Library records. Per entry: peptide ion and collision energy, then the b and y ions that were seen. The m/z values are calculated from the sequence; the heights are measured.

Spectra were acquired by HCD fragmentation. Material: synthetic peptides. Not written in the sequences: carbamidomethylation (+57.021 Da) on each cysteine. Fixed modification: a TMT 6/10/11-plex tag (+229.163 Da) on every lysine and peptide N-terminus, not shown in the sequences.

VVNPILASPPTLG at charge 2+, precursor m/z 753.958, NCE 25
329.239=10 [b1] 387.224=50 [y4] 428.307=20 [b2] 484.277=1000 [y5]
542.350=70 [b3] 571.309=120 [y6] 752.487=100 [b5] 755.430=10 [y8]
865.571=120 [b6] 936.608=270 [b7] 1023.640=840 [b8]

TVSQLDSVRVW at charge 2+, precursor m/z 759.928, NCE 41
205.097=140 [y1] 304.166=70 [y2] 331.218=470 [b1] 430.286=290 [b2]
517.318=250 [b3] 559.335=80 [y4] 608.348=180 [b9 2+] 645.377=620 [b4]
646.367=1000 [y5] 657.883=30 [b10 2+] 758.461=170 [b5] 761.394=90 [y6]
873.488=620 [b6] 874.478=270 [y7] 960.520=300 [b7] 1002.537=100 [y8]
1059.588=100 [b8] 1089.569=190 [y9] 1188.637=150 [y10]

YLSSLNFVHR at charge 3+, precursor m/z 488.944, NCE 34
156.593=50 [y2 2+] 175.119=350 [y1] 206.127=30 [y3 2+] 279.661=80 [y4 2+]
312.178=450 [y2] 336.682=70 [y5 2+] 393.234=290 [b1] 411.246=510 [y3]
506.318=280 [b2] 558.315=520 [y4] 593.350=380 [b3] 672.358=770 [y5]
680.382=1000 [b4] 785.442=70 [y6] 793.466=190 [b5] 872.474=40 [y7]
907.509=220 [b6] 959.506=10 [y8] 1054.577=30 [b7]

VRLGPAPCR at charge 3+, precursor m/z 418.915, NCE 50
175.119=1000 [y1] 216.605=62 [y3 2+] 243.174=370 [b2 2+] 299.716=37 [b3 2+]
328.226=383 [b4 2+] 329.239=605 [b1] 335.150=198 [y2] 376.753=235 [b5 2+]
412.271=37 [b6 2+] 432.202=519 [y3] 485.340=37 [b2] 503.239=235 [y4]
600.292=136 [y5] 655.445=37 [b4] 657.314=173 [y6] 752.498=62 [b5]
770.398=74 [y7]

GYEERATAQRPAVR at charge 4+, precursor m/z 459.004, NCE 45
175.119=930 [y1] 221.642=100 [y4 2+] 274.187=120 [y2] 287.192=490 [b1]
299.693=20 [y5 2+] 345.224=280 [y3] 363.722=30 [y6 2+] 375.892=30 [y10 3+]
399.241=90 [y7 2+] 418.906=60 [y11 3+] 432.724=170 [b5 2+] 442.277=1000 [y4]
449.764=110 [y8 2+] 450.255=540 [b2] 461.920=10 [y12 3+] 464.579=30 [b10 3+]
468.243=60 [b6 2+] 485.283=190 [y9 2+] 496.930=20 [b11 3+] 518.767=130 [b7 2+]
554.285=80 [b8 2+] 579.298=430 [b3] 618.315=80 [b9 2+] 708.340=150 [b4]
864.441=10 [b5] 1036.526=20 [b7]

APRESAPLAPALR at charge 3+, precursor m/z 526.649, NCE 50
175.119=1000 [y1] 228.650=40 [y4 2+] 264.169=20 [y5 2+] 277.684=160 [b3 2+]
288.203=90 [y2] 301.207=840 [b1] 342.206=160 [b4 2+] 359.240=90 [y3]
385.722=140 [b5 2+] 421.240=340 [b6 2+] 448.272=10 [y9 2+] 456.293=390 [y4]
469.766=470 [b7 2+] 526.309=340 [b8 2+] 527.330=270 [y5] 554.361=10 [b3]
561.827=140 [b9 2+] 610.353=20 [b10 2+] 640.414=200 [y6] 683.404=30 [b4]
737.467=340 [y7] 770.436=40 [b5] 808.504=80 [y8] 841.473=90 [b6]
895.536=110 [y9] 938.526=80 [b7] 1024.579=120 [y10] 1051.610=60 [b8]
1122.647=40 [b9] 1219.700=10 [b10]

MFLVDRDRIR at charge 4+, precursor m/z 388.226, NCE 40
175.119=420 [y1] 222.656=240 [y3 2+] 239.149=190 [y5 3+] 277.491=10 [y6 3+]
280.169=100 [y4 2+] 288.203=150 [y2] 310.514=20 [y7 3+] 348.209=20 [y8 3+]
358.220=50 [y5 2+] 361.211=1000 [b1] 397.232=40 [y9 3+] 421.567=10 [b8 3+]
444.304=40 [y3] 465.267=40 [y7 2+] 496.283=20 [b6 2+] 508.279=610 [b2]
521.809=20 [y8 2+] 553.797=20 [b7 2+] 559.331=10 [y4] 595.344=20 [y9 2+]
621.363=110 [b3] 835.459=20 [b5]

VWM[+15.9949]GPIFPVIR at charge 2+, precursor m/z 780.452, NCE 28
175.119=400 [y1] 329.239=1000 [b1] 515.318=200 [b2] 898.551=200 [y8]

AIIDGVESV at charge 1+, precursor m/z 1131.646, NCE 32
301.207=460 [b1] 414.291=690 [b2] 527.375=370 [b3] 642.402=1000 [b4]
699.424=430 [b5] 798.492=360 [b6] 927.535=320 [b7] 1014.567=110 [b8]

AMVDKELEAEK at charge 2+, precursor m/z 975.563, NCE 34
301.207=380 [b1] 376.276=1000 [y1] 432.248=430 [b2] 505.318=170 [y2]
531.316=160 [b3] 566.825=90 [b6 2+] 576.355=360 [y3] 623.367=30 [b7 2+]
646.343=650 [b4] 652.895=450 [y7 2+] 687.889=100 [b8 2+] 705.398=180 [y4]
710.408=30 [y8 2+] 723.407=20 [b9 2+] 759.943=50 [y9 2+] 787.929=50 [b10 2+]
818.482=230 [y5] 825.463=60 [y10 2+] 947.525=190 [y6] 1003.601=180 [b5]
1132.644=380 [b6] 1245.728=170 [b7] 1304.783=240 [y7] 1374.770=320 [b8]
1419.810=130 [y8] 1445.807=150 [b9] 1518.878=60 [y9] 1574.850=160 [b10]
1649.918=50 [y10]

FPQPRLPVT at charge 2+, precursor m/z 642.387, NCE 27
316.187=90 [y3] 377.239=730 [b1] 428.256=130 [b5 2+] 454.272=30 [y8 2+]
484.798=110 [b6 2+] 533.324=30 [b7 2+] 582.858=250 [b8 2+] 602.350=160 [b3]
682.425=80 [y6] 810.483=30 [y7] 907.536=1000 [y8]

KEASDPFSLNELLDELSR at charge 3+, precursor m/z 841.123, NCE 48
175.119=260 [y1] 262.151=80 [y2] 294.218=40 [b1 2+] 358.739=200 [b2 2+]
375.235=130 [y3] 394.258=90 [b3 2+] 437.774=100 [b4 2+] 495.287=1000 [b5 2+]
504.278=330 [y4] 543.813=100 [b6 2+] 587.428=70 [b1] 617.348=70 [b7 2+]
619.305=70 [y5] 660.864=40 [b8 2+] 716.471=60 [b2] 717.406=20 [b9 2+]
732.389=60 [y6] 774.427=20 [b10 2+] 787.508=40 [b3] 845.473=80 [y7]
874.540=30 [b4] 974.515=20 [y8] 989.567=160 [b5] 1088.558=50 [y9]
1288.674=20 [y11]

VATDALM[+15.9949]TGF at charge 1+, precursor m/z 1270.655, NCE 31
329.239=230 [b1] 400.276=180 [b2] 471.191=10 [y4] 501.323=130 [b3]
616.350=1000 [b4] 687.387=760 [b5] 800.472=740 [b6] 947.507=150 [b7]
1048.555=60 [b8] 1105.576=40 [b9]

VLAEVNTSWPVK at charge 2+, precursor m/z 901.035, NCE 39
329.239=570 [b1] 376.276=860 [y1] 442.323=320 [b2] 475.344=70 [y2]
513.360=320 [b3] 572.397=1000 [y3] 642.402=580 [b4] 741.471=220 [b5]
758.476=200 [y4] 845.508=100 [y5] 855.514=170 [b6] 946.556=70 [y6]
956.561=100 [b7] 1043.593=130 [b8] 1060.599=70 [y7] 1472.831=60 [y11]